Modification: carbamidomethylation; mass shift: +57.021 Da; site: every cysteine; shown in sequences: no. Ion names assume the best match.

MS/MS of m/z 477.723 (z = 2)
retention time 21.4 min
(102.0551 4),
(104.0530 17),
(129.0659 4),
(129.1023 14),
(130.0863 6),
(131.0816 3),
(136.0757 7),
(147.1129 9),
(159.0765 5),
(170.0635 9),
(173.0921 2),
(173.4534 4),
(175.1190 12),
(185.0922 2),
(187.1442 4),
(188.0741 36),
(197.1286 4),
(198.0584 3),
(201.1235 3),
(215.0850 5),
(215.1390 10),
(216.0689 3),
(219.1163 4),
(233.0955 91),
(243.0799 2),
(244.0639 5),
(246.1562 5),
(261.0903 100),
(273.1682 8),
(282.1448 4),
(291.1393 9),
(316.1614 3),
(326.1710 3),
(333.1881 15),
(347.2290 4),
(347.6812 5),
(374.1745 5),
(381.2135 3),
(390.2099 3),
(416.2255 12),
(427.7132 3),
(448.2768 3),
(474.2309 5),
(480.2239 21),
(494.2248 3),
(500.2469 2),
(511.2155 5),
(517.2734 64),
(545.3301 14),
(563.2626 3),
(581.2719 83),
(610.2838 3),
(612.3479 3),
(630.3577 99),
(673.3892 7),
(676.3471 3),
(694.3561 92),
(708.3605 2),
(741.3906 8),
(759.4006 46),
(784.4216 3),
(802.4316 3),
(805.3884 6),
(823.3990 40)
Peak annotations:
175.1190,y1 +R
246.1562,y2 +A
333.1881,y3 +S
480.2239,y4 +M[+15.9949]
581.2719,y5 +T
291.1393,y5++
694.3561,y6 +I
347.6812,y6++
823.3990,y7 +E
261.0903,b2 +ME
374.1745,b3 +I
316.1614,y3-NH3
416.2255,y4-CH4SO
517.2734,y5-CH4SO
563.2626,y5-H2O
630.3577,y6-CH4SO
676.3471,y6-H2O
759.4006,y7-CH4SO
805.3884,y7-H2O
243.0799,b2-H2O
233.0955,a2
131.0816,internal SA-CO
159.0765,internal SA
187.1442,internal IT-CO
197.1286,internal IT-H2O
215.1390,internal IT
102.0551,imm E
104.0530,imm M
Candidate peptides:
1. MEITM[+15.9949]SAR: 99%
Chemical formula: C37H67N11O14S2
Calculated monoisotopic mass: 953.4310 Da
Backbone bonds with an ion: 7 of 7
Organism: Sulfurospirillum multivorans
Observed mass: 953.431 Da

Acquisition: The study covers Sulfurospirillum multivorans and Sulfurospirillum cavolei NBRC 109482. Sample details: material: cells; extract: crude extract, short SDS gel cleanup. Digestion was done with trypsin. Data were collected with HCD fragmentation on Orbitrap Fusion.